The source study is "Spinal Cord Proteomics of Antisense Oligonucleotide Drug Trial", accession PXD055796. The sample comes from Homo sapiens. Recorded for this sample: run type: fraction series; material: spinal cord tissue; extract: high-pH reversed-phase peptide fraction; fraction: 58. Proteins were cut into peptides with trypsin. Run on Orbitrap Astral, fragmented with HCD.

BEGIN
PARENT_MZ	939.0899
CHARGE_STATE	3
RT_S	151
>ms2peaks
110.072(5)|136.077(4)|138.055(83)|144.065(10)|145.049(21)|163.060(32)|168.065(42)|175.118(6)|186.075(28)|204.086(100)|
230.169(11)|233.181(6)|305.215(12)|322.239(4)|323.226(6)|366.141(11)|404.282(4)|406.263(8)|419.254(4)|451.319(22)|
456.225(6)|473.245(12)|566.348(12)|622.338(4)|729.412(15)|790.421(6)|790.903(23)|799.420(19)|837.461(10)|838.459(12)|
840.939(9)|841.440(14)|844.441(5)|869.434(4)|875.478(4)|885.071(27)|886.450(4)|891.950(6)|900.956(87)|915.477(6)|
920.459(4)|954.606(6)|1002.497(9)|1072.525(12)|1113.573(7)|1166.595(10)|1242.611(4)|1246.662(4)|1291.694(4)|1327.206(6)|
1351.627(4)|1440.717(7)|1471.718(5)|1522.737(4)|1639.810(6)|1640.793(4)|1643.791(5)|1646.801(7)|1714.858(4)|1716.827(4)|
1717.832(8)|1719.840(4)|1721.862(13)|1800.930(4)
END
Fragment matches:
y1	451.319
y2	566.348
y3	729.412
y4	844.441
y5	915.477
b1	419.254
b5	869.434
a5	841.440
HexNAc fragment	138.055
HexNAc fragment	144.065
HexNAc-2H2O	168.065
HexNAc-H2O	186.075
HexNAc	204.086
HexHexNAc	366.141
Y0²⁺	799.420
Y1²⁺	900.956
Y2²⁺	1002.497
Y1	1800.930
Y immonium	136.077
tag ion	305.215
Peptide: [+304.2071]-N[+1216.4229]YTADYDK[+304.2071] isolated at M+1
Confidence in the match: 0.90
Mods: a TMTpro tag on the N-terminus, an N-glycan of composition HexNAc2Hex5 on N1 and a TMTpro tag on K8 | Chemical formula: C105[13C]14H186N14[15N]4O58 | Monoisotopic mass: 2813.2509 Da | Cleavages seen: 6 of 7 | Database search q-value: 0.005 | Observed mass: 2814.248 Da (M+1 peak) | Order taken from the database: Y2-T3